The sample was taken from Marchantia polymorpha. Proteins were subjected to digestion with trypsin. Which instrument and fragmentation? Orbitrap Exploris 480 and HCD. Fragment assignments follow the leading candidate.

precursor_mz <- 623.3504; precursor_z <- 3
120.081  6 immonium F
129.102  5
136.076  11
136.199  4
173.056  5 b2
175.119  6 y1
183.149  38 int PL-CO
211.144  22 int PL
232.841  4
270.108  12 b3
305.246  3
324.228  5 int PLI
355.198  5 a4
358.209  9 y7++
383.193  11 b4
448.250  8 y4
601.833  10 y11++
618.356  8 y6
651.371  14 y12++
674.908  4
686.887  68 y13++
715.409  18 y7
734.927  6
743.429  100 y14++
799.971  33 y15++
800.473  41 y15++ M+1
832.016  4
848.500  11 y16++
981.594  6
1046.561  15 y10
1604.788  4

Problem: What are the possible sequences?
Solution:
  GDPLIAVRPSFPGIVSSR - 99%